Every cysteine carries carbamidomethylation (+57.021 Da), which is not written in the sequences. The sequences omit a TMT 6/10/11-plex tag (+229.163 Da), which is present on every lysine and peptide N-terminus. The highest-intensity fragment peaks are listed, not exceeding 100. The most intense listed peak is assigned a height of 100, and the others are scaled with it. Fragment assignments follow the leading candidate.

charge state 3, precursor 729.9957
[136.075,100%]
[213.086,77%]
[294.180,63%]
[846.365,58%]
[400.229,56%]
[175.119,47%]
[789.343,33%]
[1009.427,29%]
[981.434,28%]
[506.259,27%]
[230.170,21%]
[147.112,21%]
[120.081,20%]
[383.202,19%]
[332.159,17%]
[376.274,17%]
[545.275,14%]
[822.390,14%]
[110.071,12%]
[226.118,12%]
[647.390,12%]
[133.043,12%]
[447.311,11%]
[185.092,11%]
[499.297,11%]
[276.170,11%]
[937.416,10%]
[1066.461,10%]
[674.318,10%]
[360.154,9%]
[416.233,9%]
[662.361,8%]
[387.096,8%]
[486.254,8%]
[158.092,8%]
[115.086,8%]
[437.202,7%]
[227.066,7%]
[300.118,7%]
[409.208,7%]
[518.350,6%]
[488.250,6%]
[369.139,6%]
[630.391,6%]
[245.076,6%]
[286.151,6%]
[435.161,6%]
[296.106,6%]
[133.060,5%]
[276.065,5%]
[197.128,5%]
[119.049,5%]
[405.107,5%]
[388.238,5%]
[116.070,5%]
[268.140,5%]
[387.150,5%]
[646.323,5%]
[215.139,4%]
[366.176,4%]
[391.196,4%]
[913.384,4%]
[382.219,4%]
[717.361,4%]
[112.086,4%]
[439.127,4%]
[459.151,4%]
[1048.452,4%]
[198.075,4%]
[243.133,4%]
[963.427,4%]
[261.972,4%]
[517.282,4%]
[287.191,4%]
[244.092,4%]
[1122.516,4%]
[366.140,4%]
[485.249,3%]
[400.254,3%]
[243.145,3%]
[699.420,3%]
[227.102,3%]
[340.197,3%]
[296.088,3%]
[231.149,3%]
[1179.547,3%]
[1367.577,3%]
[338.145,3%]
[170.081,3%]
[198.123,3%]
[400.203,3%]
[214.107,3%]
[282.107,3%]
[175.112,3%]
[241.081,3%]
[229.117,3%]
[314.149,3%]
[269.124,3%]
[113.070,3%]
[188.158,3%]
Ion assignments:
- y1, 175.12
- y3, 400.23
- y4, 499.30
- y5, 662.36
- y6, 822.39
- y7, 937.42
- y8, 1066.46
- y9, 1179.55
- b1, 287.19
- b2, 416.23
- b3, 545.28
- b4, 674.32
- b5, 789.34
- b6, 846.37
- b7, 1009.43
- b8, 1122.52
- y1-NH3, 158.09
- y2-NH3, 286.15
- y3-H2O, 382.22
- y3-NH3, 383.20
- y8-H2O, 1048.45
- a2, 388.24
- a3, 517.28
- a4, 646.32
- a7, 981.43
- internal VP, 197.13
- internal PQ-CO, 198.12
- internal IE-CO, 215.14
- internal PQ, 226.12
- internal ED-H2O, 227.07
- internal IE, 243.13
- internal ED, 245.08
- internal DC, 276.07
- internal EDC-H2O, 387.10
- internal EDC, 405.11
- internal DCY, 439.13
- internal YVPQ, 488.25
- R-NH3 immonium, 112.09
- C(cam) immonium, 133.04
- Y immonium, 136.08
- intact tag, 230.17
Peptide candidates:
* GEEEDGYIEDCYVPQR 99%
PTMs: only the fixed ones | Monoisotopic mass: 2186.9629 Da | Explained intensity: 55% | Backbone bonds with an ion: 14 of 15 | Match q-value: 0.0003 | Residues the ladder does not order: P14-Q15

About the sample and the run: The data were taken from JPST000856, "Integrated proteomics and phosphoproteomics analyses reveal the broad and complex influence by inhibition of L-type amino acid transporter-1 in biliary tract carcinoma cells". The sample derives from Homo sapiens. Sample details: strain: KKU-100; material: biliary tract cancer cells; extract: whole proteome. Proteins were cut into peptides with trypsin. Measurements were performed with Q Exactive as the instrument.